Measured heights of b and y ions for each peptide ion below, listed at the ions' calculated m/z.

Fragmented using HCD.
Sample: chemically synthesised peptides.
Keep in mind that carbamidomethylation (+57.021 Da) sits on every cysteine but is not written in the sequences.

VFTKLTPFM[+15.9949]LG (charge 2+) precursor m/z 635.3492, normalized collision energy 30
189.12 (1.00) "y2"
247.14 (0.61) "b2"
336.16 (0.47) "y3"
348.19 (0.14) "b3"
394.24 (0.25) "b7²⁺"
467.77 (0.31) "b8²⁺"
476.29 (0.10) "b4"
483.23 (0.06) "y4"
541.29 (0.32) "b9²⁺"
580.28 (0.87) "y5"
589.37 (0.24) "b5"
681.33 (0.17) "y6"
690.42 (0.84) "b6"
922.51 (0.12) "y8"
934.54 (0.83) "b8"
1023.55 (0.48) "y9"
1081.58 (0.40) "b9"
1170.62 (0.13) "y10"

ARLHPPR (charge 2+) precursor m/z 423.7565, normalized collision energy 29
175.12 (0.50) "y1"
228.15 (0.22) "b2"
253.65 (0.10) "y4²⁺"
272.17 (0.11) "y2"
288.17 (0.03) "b5²⁺"
310.19 (0.07) "y5²⁺"
341.23 (0.08) "b3"
369.22 (1.00) "y3"
388.24 (0.07) "y6²⁺"
478.29 (0.89) "b4"
506.28 (0.30) "y4"
575.34 (0.07) "b5"
619.37 (0.46) "y5"
672.39 (0.08) "b6"

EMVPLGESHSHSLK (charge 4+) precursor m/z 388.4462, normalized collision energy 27
147.11 (0.20) "y1"
260.20 (0.08) "y2"
261.09 (0.15) "b2"
327.83 (0.03) "y9³⁺"
347.23 (0.10) "y3"
354.69 (0.08) "y6²⁺"
360.16 (0.18) "b3"
397.88 (0.78) "y11³⁺"
398.21 (0.70) "y7²⁺"
457.21 (0.09) "b4"
462.73 (0.06) "y8²⁺"
484.29 (0.04) "y4"
491.24 (1.00) "y9²⁺"
547.78 (0.38) "y10²⁺"
571.32 (0.14) "y5"
596.31 (0.10) "y11²⁺"
708.38 (0.05) "y6"
795.41 (0.08) "y7"
981.47 (0.02) "y9"

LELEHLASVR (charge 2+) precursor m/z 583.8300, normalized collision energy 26
175.12 (0.09) "y1"
243.13 (0.62) "b2"
341.70 (0.33) "y6²⁺"
356.22 (0.16) "b3"
361.22 (0.14) "y3"
406.22 (0.17) "y7²⁺"
432.26 (0.32) "y4"
462.77 (1.00) "y8²⁺"
485.26 (0.04) "b4"
527.29 (0.37) "y9²⁺"
545.34 (0.34) "y5"
622.32 (0.18) "b5"
682.40 (0.53) "y6"
735.40 (0.19) "b6"
806.44 (0.05) "b7"
811.44 (0.40) "y7"
924.53 (0.40) "y8"

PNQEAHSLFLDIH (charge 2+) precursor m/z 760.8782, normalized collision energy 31
156.08 (1.00) "y1"
212.10 (0.13) "b2"
269.16 (0.43) "y2"
340.16 (0.11) "b3"
384.19 (0.11) "y3"
439.21 (0.01) "b8²⁺"
469.20 (0.07) "b4"
497.27 (0.06) "y4"
512.75 (0.03) "b9²⁺"
540.24 (0.07) "b5"
626.80 (0.15) "b11²⁺"
644.34 (0.07) "y5"
655.33 (0.03) "y11²⁺"
677.30 (0.11) "b6"
712.35 (0.06) "y12²⁺"
757.42 (0.04) "y6"
764.33 (0.08) "b7"
844.46 (0.08) "y7"
877.42 (0.07) "b8"
981.52 (0.09) "y8"
1024.48 (0.09) "b9"
1052.55 (0.04) "y9"
1137.57 (0.05) "b10"
1181.59 (0.04) "y10"
1252.60 (0.28) "b11"
1309.65 (0.01) "y11"
1365.68 (0.12) "b12"

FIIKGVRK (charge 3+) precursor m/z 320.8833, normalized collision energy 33
147.11 (0.05) "y1"
230.16 (0.02) "y4²⁺"
261.16 (0.03) "b2"
294.20 (0.10) "y5²⁺"
303.21 (0.02) "y2"
350.75 (0.04) "y6²⁺"
402.28 (0.03) "y3"
459.30 (1.00) "y4"
587.40 (0.78) "y5"
700.48 (0.09) "y6"

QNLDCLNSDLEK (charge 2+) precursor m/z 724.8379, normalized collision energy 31
147.11 (0.33) "y1"
243.11 (0.49) "b2"
276.16 (0.29) "y2"
356.19 (0.16) "b3"
389.24 (0.35) "y3"
471.22 (0.21) "b4"
489.73 (0.07) "y8²⁺"
504.27 (0.22) "y4"
547.25 (0.01) "y9²⁺"
591.30 (0.44) "y5"
603.79 (0.02) "y10²⁺"
631.25 (0.01) "b5"
705.34 (0.95) "y6"
744.33 (0.01) "b6"
818.43 (0.59) "y7"
978.46 (0.80) "y8"
1060.44 (0.04) "b9"
1093.48 (1.00) "y9"
1206.57 (0.49) "y10"
1302.56 (0.01) "b11"
1320.61 (0.11) "y11"

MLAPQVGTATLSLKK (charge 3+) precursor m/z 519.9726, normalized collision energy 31
147.11 (0.11) "y1"
245.13 (0.42) "b2"
275.21 (0.06) "y2"
316.17 (0.15) "b3"
380.75 (0.01) "y7²⁺"
388.29 (0.03) "y3"
475.32 (0.12) "y4"
509.32 (0.03) "y10²⁺"
541.28 (0.06) "b5"
573.35 (0.06) "y11²⁺"
588.41 (0.07) "y5"
621.87 (1.00) "y12²⁺"
657.39 (0.62) "y13²⁺"
689.46 (0.09) "y6"
713.94 (0.08) "y14²⁺"
760.49 (0.07) "y7"
861.54 (0.06) "y8"
918.56 (0.31) "y9"
1017.63 (0.21) "y10"
1145.69 (0.04) "y11"